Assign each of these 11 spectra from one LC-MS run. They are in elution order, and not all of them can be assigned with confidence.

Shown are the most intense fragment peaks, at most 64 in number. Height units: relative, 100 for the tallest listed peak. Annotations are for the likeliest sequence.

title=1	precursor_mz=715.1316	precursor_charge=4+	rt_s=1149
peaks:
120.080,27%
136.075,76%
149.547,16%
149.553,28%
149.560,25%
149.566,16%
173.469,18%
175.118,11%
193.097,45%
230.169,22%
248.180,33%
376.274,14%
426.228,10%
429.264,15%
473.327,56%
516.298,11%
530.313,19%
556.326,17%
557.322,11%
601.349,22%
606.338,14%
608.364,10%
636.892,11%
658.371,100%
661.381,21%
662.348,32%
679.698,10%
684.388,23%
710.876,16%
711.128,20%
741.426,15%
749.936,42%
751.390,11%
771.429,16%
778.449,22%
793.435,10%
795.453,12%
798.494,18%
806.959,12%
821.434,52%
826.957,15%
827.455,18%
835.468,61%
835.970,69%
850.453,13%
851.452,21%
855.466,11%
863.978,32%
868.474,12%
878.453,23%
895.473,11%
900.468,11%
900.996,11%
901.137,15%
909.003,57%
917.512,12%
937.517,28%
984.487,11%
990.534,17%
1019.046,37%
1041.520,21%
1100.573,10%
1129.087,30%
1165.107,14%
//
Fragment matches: none made
Peptide: no confident match
Measured neutral mass: 2856.497 Da

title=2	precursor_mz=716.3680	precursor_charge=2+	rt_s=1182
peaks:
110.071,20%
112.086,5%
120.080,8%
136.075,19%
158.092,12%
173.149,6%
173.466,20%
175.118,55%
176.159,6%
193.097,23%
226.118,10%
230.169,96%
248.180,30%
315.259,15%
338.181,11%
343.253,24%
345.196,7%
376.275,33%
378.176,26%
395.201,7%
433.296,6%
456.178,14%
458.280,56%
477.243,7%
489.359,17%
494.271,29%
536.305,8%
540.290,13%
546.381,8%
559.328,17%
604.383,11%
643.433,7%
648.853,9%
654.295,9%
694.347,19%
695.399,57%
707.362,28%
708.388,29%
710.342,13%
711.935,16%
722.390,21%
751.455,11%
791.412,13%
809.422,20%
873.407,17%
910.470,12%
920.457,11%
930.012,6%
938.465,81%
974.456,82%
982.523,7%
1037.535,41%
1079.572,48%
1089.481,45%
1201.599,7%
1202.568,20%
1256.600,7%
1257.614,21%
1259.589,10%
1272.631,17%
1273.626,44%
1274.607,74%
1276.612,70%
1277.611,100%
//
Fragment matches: none made
Peptide: none found
Measured neutral mass: 1430.721 Da

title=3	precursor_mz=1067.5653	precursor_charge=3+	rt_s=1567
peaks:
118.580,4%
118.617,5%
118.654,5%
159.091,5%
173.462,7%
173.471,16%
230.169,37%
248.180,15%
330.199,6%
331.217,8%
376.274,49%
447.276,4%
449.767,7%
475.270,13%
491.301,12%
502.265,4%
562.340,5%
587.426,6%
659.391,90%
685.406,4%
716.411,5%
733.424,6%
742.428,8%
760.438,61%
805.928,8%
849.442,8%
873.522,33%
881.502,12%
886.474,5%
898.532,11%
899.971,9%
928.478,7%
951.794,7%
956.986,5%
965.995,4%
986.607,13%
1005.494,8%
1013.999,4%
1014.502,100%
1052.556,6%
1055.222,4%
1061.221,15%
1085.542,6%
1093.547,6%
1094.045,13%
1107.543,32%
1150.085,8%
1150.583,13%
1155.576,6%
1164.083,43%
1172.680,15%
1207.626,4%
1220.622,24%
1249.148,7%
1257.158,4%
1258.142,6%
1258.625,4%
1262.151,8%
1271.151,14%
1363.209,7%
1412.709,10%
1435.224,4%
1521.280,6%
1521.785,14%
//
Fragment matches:
376.274 → y1
491.301 → y2
562.340 → y3
659.391 → y4
330.199 → y4++
760.438 → y5
873.522 → y6
986.607 → y7
1172.680 → y8
1258.142 → y22++
1363.209 → y24++
1435.224 → y26++
331.217 → b1
475.270 → b3
685.406 → b5
742.428 → b6
898.532 → b7
449.767 → b7++
805.928 → b14++
849.442 → b15++
899.971 → b16++
928.478 → b17++
956.986 → b18++
1014.502 → b19++
1107.543 → b20++
1164.083 → b21++
1220.622 → b22++
1271.151 → b23++
1412.709 → b26++
1094.045 → y19-H2O++
881.502 → b7-NH3
1005.494 → b19-H2O++
1155.576 → b21-NH3++
1262.151 → b23-H2O++
447.276 → a3
1061.221 → precursor-H2O+++
159.091 → imm(W)
230.169 → whole tag
Peptide: [TMT6plex]-TGSPLGRPPTMSAQSTGGDWLITPADK[TMT6plex] selected as M+1 (prob. 0.99)
Modified residues: a TMT 6/10/11-plex tag on the N-terminus and a TMT 6/10/11-plex tag on K27
Intensity explained: 80%
Protein: Putative calcium ion binding protein (CTHT_0015240, G0S1Y0)
Location: 270-296
Measured neutral mass: 3199.674 Da (M+1 peak)

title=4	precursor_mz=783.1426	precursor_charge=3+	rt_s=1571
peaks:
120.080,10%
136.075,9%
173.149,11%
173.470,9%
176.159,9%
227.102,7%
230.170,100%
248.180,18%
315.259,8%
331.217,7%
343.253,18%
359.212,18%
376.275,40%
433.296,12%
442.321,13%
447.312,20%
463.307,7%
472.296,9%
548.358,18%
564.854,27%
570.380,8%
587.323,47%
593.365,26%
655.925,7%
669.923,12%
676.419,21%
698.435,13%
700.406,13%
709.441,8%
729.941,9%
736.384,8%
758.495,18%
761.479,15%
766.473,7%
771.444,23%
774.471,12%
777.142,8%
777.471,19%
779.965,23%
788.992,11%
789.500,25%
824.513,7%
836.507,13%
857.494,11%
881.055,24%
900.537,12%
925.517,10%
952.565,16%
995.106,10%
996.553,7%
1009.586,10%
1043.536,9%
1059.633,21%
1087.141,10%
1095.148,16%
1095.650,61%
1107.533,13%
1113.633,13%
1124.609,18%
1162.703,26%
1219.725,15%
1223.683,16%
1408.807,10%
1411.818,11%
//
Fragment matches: none made
Peptide: unknown
Measured neutral mass: 2346.406 Da

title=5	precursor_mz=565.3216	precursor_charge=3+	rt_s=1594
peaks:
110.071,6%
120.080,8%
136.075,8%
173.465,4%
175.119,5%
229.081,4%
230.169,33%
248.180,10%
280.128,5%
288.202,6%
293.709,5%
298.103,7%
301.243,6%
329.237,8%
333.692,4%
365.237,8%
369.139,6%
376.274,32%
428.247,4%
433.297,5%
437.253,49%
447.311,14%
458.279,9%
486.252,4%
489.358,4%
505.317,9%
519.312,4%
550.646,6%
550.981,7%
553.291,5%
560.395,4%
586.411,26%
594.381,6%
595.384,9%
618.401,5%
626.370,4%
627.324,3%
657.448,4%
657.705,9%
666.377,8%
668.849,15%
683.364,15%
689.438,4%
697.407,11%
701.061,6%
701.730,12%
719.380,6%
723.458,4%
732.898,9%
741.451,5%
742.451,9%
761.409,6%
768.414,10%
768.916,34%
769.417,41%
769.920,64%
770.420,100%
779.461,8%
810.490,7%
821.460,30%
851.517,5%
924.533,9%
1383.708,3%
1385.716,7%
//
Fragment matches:
376.274 → y1
447.311 → y2
560.395 → y3
723.458 → y4
851.517 → y5
683.364 → y9++
329.237 → b1
486.252 → y6-NH3++
301.243 → a1
136.075 → imm(Y)
230.169 → whole tag
Peptide: [TMT6plex]-VLTYDQYLAK[TMT6plex] and a sodium ion in place of a proton (+21.982 Da), position not fixed by the fragments (prob. 0.40)
Measured neutral mass: 1692.943 Da

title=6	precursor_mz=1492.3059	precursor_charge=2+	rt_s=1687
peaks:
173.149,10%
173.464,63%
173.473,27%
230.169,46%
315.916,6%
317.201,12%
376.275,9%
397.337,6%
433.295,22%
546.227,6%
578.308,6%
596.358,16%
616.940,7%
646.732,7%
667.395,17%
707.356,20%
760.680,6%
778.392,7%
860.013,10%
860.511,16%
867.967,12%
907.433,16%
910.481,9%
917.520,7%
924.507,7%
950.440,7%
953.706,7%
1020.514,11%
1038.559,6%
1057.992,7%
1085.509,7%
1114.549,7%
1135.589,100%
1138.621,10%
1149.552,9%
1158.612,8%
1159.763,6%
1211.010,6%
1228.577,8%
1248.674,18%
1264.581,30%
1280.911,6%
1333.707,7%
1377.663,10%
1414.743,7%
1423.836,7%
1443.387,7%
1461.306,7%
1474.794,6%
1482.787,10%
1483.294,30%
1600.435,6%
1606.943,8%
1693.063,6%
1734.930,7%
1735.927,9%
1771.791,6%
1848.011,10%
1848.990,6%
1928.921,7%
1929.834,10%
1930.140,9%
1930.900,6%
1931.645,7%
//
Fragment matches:
376.275 → y1
433.295 → y2
596.358 → y3
667.395 → y4
910.481 → y6
1135.589 → y9
1248.674 → y10
860.013 → y12++
917.520 → y13++
1138.621 → y17++
1333.707 → y20++
317.201 → b1
578.308 → b3
707.356 → b4
778.392 → b5
907.433 → b6
1020.514 → b7
1149.552 → b8
1264.581 → b9
1377.663 → b10
1734.930 → b11
867.967 → b11++
1848.011 → b12
924.507 → b12++
1158.612 → b17++
1482.787 → precursor-H2O++
1483.294 → precursor-NH3++
230.169 → whole tag
860.511 → y12++ iso1
1735.927 → b11 iso1
Peptide: [TMT6plex]-SFNEAELEDLK[TMT6plex]LPGANEAYGK[TMT6plex] selected as M+1 (prob. 0.99)
Modified residues: a TMT 6/10/11-plex tag on the N-terminus, a TMT 6/10/11-plex tag on K11 and a TMT 6/10/11-plex tag on K21
Intensity explained: 62%
Protein: Carboxypeptidase (CTHT_0026440, G0S6J5)
Location: 492-512
Measured neutral mass: 2982.597 Da (M+1 peak)

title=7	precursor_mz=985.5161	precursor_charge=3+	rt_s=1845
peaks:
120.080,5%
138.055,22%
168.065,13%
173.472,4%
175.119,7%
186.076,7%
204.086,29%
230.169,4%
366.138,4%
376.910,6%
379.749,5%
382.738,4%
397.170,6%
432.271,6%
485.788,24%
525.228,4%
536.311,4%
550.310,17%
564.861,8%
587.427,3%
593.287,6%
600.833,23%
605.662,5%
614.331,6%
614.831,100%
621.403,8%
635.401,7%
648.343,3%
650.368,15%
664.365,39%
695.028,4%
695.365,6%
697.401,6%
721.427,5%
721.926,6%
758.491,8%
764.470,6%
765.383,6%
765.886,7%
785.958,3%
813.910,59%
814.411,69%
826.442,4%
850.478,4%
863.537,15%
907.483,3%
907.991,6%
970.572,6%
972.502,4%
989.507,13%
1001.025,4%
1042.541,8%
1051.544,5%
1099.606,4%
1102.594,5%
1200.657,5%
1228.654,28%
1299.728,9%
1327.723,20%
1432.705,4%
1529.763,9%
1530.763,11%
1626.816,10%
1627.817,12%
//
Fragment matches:
175.119 → y1
697.401 → y5
826.442 → y6
989.507 → y7
1102.594 → y8
1432.705 → y11
1529.763 → y12
765.383 → y12++
1626.816 → y13
813.910 → y13++
587.427 → b1
758.491 → b3
379.749 → b3++
970.572 → b5
485.788 → b5++
1099.606 → b6
550.310 → b6++
1228.654 → b7
614.831 → b7++
1327.723 → b8
664.365 → b8++
1200.657 → a7
1299.728 → a8
397.170 → PPSD internal
525.228 → PPSDQ internal
120.080 → imm(F)
230.169 → whole tag
765.886 → y12++ iso1
814.411 → y13++ iso1
1530.763 → y12 iso1
1627.817 → y13 iso1
Peptide: [TMT6plex]-K[TMT6plex]GNPDEEVPPSDQIYEYIVFR selected as M+1 (prob. 0.99)
Modified residues: a TMT 6/10/11-plex tag on the N-terminus and a TMT 6/10/11-plex tag on K1
Intensity explained: 66%
Protein: Uncharacterized protein (CTHT_0001800, G0RZ59)
Location: 47-67
Measured neutral mass: 2953.526 Da (M+1 peak)

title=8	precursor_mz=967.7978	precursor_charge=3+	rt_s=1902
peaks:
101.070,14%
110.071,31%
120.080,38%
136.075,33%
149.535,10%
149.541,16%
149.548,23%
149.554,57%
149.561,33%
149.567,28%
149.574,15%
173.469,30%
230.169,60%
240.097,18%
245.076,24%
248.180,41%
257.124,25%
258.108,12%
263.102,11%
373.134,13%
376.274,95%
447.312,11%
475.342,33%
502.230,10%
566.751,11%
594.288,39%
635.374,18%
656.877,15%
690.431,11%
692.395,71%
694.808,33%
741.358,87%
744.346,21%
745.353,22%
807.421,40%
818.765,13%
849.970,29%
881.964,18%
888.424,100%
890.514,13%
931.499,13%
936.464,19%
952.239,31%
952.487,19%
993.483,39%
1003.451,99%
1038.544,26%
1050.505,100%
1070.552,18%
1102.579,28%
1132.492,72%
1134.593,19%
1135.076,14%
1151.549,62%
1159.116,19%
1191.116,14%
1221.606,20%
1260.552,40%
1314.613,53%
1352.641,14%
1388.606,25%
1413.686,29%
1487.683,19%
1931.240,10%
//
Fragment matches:
376.274 → y1
475.342 → y2
635.374 → y3
692.395 → y4
807.421 → y5
936.464 → y6
993.483 → y7
1050.505 → y8
1151.549 → y9
1314.613 → y10
1413.686 → y11
594.288 → b3
741.358 → b4
888.424 → b5
1003.451 → b6
1132.492 → b7
1260.552 → b8
1388.606 → b9
1487.683 → b10
240.097 → EQ-H2O internal
245.076 → DE internal
257.124 → QQ internal
258.108 → EQ internal
263.102 → FD internal
373.134 → DEQ internal
101.070 → imm(Q)
120.080 → imm(F)
136.075 → imm(Y)
230.169 → whole tag
Peptide: [TMT6plex]-GFC[Carbamidomethyl]FFDEQQVVYTGGEDGC[Carbamidomethyl]VK[TMT6plex] selected as M+1 (prob. 0.90)
Modified residues: a TMT 6/10/11-plex tag on the N-terminus, carbamidomethylation on C3, carbamidomethylation on C19 and a TMT 6/10/11-plex tag on K21
Intensity explained: 64%
Protein: WD40 repeat-containing protein (CTHT_0054880, G0SBV0)
Location: 278-298
Measured neutral mass: 2900.372 Da (M+1 peak)

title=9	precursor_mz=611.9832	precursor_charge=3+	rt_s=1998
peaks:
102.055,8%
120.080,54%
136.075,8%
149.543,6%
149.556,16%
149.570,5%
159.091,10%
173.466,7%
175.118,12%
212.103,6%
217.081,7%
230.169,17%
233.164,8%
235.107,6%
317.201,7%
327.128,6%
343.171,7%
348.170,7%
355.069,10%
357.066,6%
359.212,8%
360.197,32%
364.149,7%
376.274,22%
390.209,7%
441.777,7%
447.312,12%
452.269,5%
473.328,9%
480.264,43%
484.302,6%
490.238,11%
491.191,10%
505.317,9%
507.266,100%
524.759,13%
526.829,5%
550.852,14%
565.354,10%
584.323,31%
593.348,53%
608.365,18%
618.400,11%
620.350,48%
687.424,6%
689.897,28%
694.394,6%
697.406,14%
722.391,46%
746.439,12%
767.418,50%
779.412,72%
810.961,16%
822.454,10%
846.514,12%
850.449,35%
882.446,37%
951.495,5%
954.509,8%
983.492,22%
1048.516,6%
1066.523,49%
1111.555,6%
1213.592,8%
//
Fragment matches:
175.118 → y1
360.197 → y3
507.266 → y4
620.350 → y5
767.418 → y6
882.446 → y7
983.492 → y8
1111.555 → y10
317.201 → b1
480.264 → b2
593.348 → b3
722.391 → b4
779.412 → b5
850.449 → b6
951.495 → b7
1066.523 → b8
1213.592 → b9
343.171 → y3-NH3
490.238 → y4-NH3
1048.516 → b8-H2O
452.269 → a2
565.354 → a3
694.394 → a4
822.454 → a6
217.081 → TD internal
364.149 → TDF internal
102.055 → imm(E)
120.080 → imm(F)
136.075 → imm(Y)
230.169 → whole tag
Peptide: [TMT6plex]-SYIEGATDFIFGQR selected as M+1 (prob. 0.99)
Modified residues: a TMT 6/10/11-plex tag on the N-terminus
Intensity explained: 68%
Protein: Pectinesterase (CTHT_0037600, G0S800)
Location: 180-193
Measured neutral mass: 1832.928 Da (M+1 peak)

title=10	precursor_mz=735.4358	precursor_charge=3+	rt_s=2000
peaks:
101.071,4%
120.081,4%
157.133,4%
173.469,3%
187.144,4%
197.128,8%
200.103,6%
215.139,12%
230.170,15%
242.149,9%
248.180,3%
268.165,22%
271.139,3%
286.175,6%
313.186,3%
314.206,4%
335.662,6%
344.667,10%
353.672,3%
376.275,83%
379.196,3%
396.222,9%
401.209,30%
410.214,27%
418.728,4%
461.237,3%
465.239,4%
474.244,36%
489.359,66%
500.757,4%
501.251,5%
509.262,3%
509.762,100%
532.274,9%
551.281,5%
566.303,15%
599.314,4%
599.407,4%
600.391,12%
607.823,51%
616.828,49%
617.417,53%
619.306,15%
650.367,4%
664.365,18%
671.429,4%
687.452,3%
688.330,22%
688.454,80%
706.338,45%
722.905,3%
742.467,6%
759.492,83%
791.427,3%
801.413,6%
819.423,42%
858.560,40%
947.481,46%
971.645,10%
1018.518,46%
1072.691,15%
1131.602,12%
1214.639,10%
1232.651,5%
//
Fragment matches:
376.275 → y1
489.359 → y2
617.417 → y3
688.454 → y4
759.492 → y5
858.560 → y6
971.645 → y7
1072.691 → y8
461.237 → b2
532.274 → b3
619.306 → b4
706.338 → b5
819.423 → b6
947.481 → b7
1018.518 → b8
1131.602 → b9
1232.651 → b10
599.407 → y3-H2O
600.391 → y3-NH3
671.429 → y4-NH3
742.467 → y5-NH3
688.330 → b5-H2O
801.413 → b6-H2O
1214.639 → b10-H2O
791.427 → a6
187.144 → IT-CO internal
197.128 → IT-H2O internal
200.103 → QA internal
215.139 → IT internal
242.149 → LQ internal
268.165 → AIT-H2O internal
271.139 → AAQ internal
286.175 → AIT internal
313.186 → LQA internal
314.206 → TLV internal
101.071 → imm(Q)
230.170 → whole tag
Peptide: [TMT6plex]-AC[Carbamidomethyl]ASSLQAITLVAAQIK[TMT6plex] selected as M+1 (prob. 0.99)
Modified residues: a TMT 6/10/11-plex tag on the N-terminus, carbamidomethylation on C2 and a TMT 6/10/11-plex tag on K17
Intensity explained: 66%
Protein: acetyl-CoA C-acyltransferase (CTHT_0045020, G0S994)
Location: 104-120
Measured neutral mass: 2203.286 Da (M+1 peak)

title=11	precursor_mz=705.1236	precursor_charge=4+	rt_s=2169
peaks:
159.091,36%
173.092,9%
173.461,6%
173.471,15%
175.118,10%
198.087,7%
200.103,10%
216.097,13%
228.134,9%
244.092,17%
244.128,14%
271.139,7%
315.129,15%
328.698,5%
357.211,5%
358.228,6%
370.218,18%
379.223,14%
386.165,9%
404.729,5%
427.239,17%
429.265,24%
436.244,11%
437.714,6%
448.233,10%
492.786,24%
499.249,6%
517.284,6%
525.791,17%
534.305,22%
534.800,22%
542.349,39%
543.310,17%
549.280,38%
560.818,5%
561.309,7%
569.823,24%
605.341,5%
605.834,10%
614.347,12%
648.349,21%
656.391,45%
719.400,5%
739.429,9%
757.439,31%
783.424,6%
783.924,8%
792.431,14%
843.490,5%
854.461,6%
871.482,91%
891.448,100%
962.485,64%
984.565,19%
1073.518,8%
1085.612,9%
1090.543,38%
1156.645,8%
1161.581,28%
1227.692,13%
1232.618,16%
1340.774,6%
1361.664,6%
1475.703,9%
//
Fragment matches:
175.118 → y1
448.233 → y3
549.280 → y4
648.349 → y5
891.448 → y7
962.485 → y8
1090.543 → y9
1161.581 → y10
1232.618 → y11
1361.664 → y12
1475.703 → y13
358.228 → b1
429.265 → b2
542.349 → b3
656.391 → b4
757.439 → b5
871.482 → b6
984.565 → b7
1085.612 → b8
1156.645 → b9
1227.692 → b10
1340.774 → b11
437.714 → y7-NH3++
1073.518 → y9-NH3
739.429 → b5-H2O
854.461 → b6-NH3
843.490 → a6
173.092 → TA internal
198.087 → NT-H2O internal
200.103 → AQ internal
216.097 → NT internal
228.134 → LN internal
244.092 → NE internal
244.128 → TAA internal
271.139 → AAQ internal
315.129 → NEA internal
357.211 → ITAA internal
386.165 → NEAA internal
159.091 → imm(W)
Peptide: [TMT6plex]-QALNTNITAAINEAAQAWGVTC[Carbamidomethyl]LR selected as M+2 (prob. 0.99)
Modified residues: a TMT 6/10/11-plex tag on the N-terminus and carbamidomethylation on C22
Intensity explained: 73%
Protein: Prohibitin-like protein (CTHT_0041710, G0SAB8)
Location: 203-226
Measured neutral mass: 2816.465 Da (M+2 peak)

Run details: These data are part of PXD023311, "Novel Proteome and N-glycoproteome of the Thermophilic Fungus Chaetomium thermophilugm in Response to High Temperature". Material from Thermochaetoides thermophila was analysed. Cleavage enzyme: trypsin. MS/MS on Q Exactive Plus, fragmentation by HCD.